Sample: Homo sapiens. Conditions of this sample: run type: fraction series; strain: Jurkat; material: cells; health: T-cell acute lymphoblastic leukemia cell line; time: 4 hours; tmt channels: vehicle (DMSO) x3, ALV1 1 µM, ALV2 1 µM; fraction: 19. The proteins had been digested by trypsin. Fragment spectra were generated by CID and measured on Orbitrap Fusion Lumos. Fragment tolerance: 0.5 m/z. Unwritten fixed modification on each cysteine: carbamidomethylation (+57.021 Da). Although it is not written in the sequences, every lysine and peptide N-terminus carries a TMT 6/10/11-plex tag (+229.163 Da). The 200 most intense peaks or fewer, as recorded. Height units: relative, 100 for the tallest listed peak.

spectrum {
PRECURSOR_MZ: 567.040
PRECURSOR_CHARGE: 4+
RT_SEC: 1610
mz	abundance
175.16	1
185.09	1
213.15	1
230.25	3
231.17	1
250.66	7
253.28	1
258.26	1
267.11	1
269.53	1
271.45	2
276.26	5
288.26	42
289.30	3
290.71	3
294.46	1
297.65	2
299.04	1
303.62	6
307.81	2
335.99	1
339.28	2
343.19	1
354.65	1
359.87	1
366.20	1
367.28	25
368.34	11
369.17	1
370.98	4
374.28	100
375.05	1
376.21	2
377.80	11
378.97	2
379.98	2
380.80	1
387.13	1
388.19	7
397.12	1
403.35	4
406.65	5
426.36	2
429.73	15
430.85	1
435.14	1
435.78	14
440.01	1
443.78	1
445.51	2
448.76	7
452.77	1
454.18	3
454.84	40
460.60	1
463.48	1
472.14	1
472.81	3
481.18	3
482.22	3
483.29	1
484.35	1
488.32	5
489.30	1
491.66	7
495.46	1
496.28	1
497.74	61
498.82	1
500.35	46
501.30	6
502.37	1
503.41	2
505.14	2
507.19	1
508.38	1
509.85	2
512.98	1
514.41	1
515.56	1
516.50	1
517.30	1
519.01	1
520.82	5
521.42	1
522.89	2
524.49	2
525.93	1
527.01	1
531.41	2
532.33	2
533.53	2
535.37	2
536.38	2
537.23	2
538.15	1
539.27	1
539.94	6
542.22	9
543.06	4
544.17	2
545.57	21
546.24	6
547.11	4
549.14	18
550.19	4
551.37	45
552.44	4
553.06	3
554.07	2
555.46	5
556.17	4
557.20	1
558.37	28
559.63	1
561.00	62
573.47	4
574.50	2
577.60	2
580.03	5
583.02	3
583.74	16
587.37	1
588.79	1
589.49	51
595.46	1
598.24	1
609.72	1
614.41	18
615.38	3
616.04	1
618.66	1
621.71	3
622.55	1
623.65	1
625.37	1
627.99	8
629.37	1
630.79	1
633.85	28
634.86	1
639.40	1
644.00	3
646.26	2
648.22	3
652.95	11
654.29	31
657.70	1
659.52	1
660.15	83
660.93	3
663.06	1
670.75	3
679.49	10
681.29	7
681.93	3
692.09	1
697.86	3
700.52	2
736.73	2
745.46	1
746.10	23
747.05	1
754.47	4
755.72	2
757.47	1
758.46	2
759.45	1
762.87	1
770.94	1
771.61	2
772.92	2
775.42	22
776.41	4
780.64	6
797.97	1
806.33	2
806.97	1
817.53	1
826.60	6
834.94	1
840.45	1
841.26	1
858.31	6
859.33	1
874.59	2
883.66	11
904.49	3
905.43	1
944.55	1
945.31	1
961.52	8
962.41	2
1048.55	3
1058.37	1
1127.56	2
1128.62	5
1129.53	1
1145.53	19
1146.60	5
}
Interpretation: HPSKPDPSGECN(deam)PDLR
Certainty: near certain
Lower-ranked matches: none
Modified residues: deamidation on N12 | Calculated monoisotopic mass: 2264.1261 Da | Intensity explained: 51% | Bonds covered: 11 of 15 | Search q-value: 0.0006 | Taxon: Homo sapiens | Observed mass: 2264.131 Da
Peaks accounted for: {"288.26": "y(2)", "339.28": "a(1)", "367.28": "b(1)", "403.35": "y(3)", "435.78": "b(8)^3", "454.84": "b(4)^2 or b(9)^3", "497.74": "b(10)^3", "500.35": "y(4)", "501.30": "y(4) 13C", "551.37": "b(3)", "552.44": "b(3) 13C", "561.00": "b(6)^2", "589.49": "b(12)^3", "633.85": "y(15)^3", "652.95": "b(8)^2", "660.15": "b(14)^3", "679.49": "y(12)^2", "746.10": "b(10)^2", "775.42": "y(6)", "776.41": "y(6) 13C", "883.66": "b(12)^2", "904.49": "y(7)", "905.43": "y(7) 13C", "961.52": "y(8)", "962.41": "y(8) 13C", "1048.55": "y(9)", "1145.53": "y(10)", "1146.60": "y(10) 13C"}